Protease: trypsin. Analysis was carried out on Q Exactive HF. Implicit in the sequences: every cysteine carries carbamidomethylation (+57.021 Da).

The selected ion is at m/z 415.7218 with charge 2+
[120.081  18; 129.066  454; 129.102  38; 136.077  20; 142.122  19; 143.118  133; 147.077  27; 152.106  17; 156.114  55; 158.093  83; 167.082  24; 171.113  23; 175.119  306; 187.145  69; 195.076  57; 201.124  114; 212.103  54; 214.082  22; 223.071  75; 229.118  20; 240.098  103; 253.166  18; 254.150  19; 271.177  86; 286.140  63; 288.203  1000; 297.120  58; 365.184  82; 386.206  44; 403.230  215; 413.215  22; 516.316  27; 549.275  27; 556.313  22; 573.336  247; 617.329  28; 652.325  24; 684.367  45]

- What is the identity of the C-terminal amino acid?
  Arginine (R)

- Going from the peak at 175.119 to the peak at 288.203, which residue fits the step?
  gap=113.084; residue=leucine or isoleucine (L/I); residue mass=113.084

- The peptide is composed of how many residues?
  Length: 7 residues.

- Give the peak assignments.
  175.119	y1
288.203	y2
403.230	y3
516.316	y4
573.336	y5
158.093	y1-NH3
271.177	y2-NH3
386.206	y3-NH3
556.313	y5-NH3
684.367	y6-NH3
240.098	b2-H2O
297.120	b3-H2O
143.118	GI-CO internal
171.113	GI internal
201.124	ID-CO internal
229.118	ID internal
286.140	GID internal

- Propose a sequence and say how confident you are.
  EQGIDLR
Posterior probability: 0.90

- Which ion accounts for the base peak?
  For m/z 288.203, the assignment is y2: the last 2 residues (LR), charge 1+.

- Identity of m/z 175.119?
  The ion y1 accounts for m/z 175.119: the last residue (R), charge 1+.

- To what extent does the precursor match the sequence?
  Compared with the calculated m/z (415.7220), the error amounts to -0.4 ppm.